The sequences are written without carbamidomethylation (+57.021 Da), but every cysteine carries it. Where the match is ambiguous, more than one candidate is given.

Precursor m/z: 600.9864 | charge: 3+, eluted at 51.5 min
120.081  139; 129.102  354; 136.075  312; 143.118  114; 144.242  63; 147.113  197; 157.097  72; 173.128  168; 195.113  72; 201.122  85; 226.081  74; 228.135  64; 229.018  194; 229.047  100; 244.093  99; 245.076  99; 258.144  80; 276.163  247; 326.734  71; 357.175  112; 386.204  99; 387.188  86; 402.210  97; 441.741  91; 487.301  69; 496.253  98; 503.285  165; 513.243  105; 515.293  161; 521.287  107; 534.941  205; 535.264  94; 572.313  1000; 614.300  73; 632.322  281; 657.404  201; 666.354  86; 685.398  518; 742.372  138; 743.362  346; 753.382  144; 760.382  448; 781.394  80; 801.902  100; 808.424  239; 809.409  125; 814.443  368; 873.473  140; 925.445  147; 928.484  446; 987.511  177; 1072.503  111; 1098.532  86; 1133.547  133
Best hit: RSSAIGIENIQEVQEK - 0.99
Formula: C75H129N23O28
Monoisotopic mass: 1799.9377 Da
Error: -0.2 ppm
Bonds covered: 10 of 15
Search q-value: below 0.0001
Organism: Homo sapiens
Residues whose order the peaks leave open: R1-A4, V13-E15
Matched peaks: 572.313: b6, 685.398: b7, 760.382: y6, 928.484: b9, 814.443: b8, 129.102: y1-H2O, 743.362: y6-NH3, 632.322: y5, 657.404: a7, 147.113: y1, 987.511: y8, 503.285: y4, 515.293: b5, 873.473: y7, 742.372: y6-H2O, 357.175: int. IEN, 521.287: b10^2, 386.204: y3-H2O, 244.093: int. EN, 402.210: b4, 1098.532: y9-H2O, 387.188: y3-NH3, 258.144: y2-H2O, 226.081: int. EN-H2O, 487.301: a5, 228.135: int. NI

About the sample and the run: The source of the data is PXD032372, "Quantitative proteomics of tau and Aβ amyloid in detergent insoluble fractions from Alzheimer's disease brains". The sample under study is from Homo sapiens. Recorded for this sample: material: frontal cortex; clinical group: Alzheimer's disease. Proteins were subjected to digestion with trypsin. Peptides were fragmented with HCD and the spectra were recorded on Orbitrap Eclipse.